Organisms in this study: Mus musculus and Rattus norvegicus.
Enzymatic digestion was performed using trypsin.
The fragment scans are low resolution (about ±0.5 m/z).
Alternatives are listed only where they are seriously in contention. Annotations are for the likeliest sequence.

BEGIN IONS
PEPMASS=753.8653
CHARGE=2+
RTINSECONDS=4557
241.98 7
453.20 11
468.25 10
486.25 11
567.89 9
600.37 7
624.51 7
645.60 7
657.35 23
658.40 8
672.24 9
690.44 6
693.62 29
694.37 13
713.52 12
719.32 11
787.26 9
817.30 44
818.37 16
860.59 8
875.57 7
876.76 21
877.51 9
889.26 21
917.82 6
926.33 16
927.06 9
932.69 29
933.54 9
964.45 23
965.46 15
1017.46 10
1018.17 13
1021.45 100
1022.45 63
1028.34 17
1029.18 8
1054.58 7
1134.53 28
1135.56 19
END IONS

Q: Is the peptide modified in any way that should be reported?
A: Yes, record carbamidomethylation on C8.

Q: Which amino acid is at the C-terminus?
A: R, that is, arginine.

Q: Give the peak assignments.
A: 453.20 [y3 +MFR], 600.37 [y4 +F], 657.35 [y5 +G], 817.30 [y6 +C[Carbamidomethyl]], 964.45 [y7 +F], 1021.45 [y8 +G], 1134.53 [y9 +L], 567.89 [y9²⁺], 624.51 [y10²⁺ +L], 486.25 [b5], 690.44 [b7 +GF], 1054.58 [b10 +C[Carbamidomethyl]GF], 241.98 [b3-H2O], 468.25 [b5-H2O], 658.40 [y5 13C], 818.37 [y6 13C], 965.46 [y7 13C], 1022.45 [y8 13C], 1135.56 [y9 13C]

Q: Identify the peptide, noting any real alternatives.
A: TSALLGFC[Carbamidomethyl]GFMFR 0.99

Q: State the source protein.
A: Dol-P-Glc:Glc(2)Man(9)GlcNAc(2)-PP-Dol alpha-1,2-glucosyltransferase (Alg10b, Q3UGP8, Mus musculus), residues 174 to 186 (shared; other genes: 2).